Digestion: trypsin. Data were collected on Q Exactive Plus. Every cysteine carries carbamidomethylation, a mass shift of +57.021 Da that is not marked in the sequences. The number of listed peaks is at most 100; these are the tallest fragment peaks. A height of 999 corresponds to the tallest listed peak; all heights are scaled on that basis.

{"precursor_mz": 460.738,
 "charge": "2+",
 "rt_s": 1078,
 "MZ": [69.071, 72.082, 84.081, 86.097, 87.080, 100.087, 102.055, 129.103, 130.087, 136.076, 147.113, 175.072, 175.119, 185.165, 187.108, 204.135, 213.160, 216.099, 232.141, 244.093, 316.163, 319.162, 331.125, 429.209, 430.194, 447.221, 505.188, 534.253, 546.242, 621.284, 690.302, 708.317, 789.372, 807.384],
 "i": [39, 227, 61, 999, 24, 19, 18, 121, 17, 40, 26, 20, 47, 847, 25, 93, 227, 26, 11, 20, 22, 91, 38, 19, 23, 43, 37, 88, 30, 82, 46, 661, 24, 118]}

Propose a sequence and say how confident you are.
#1 IVSSSQDGK (0.99)

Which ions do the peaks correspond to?
| m/z | ion |
|---|---|
| 86.097 | imm(L/I) |
| 185.165 | a2 |
| 708.317 | y7 |
| 72.082 | imm(V) |
| 213.160 | b2 |
| 129.103 | y1-H2O |
| 807.384 | y8 |
| 204.135 | y2 |
| 319.162 | y3 |
| 534.253 | y5 |
| 621.284 | y6 |
| 84.081 | imm(K-NH3) |
| 690.302 | y7-H2O |
| 447.221 | y4 |
| 331.125 | SQD internal |
| 147.113 | y1 |
| 216.099 | SQ internal |
| 187.108 | y2-NH3 |
| 789.372 | y8-H2O |
| 430.194 | y4-NH3 |
| 244.093 | QD internal |
| 175.072 | SS internal |
| 429.209 | y4-H2O |
| 130.087 | y1-NH3 |

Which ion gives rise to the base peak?
That's imm(L/I) at m/z 86.097, in other words the immonium ion of leucine or isoleucine.

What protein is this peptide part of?
Guanine nucleotide-binding protein subunit beta-5 (Gnb5, P62881), residues 120 to 128.

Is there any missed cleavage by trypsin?
There are none.

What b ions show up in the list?
b2.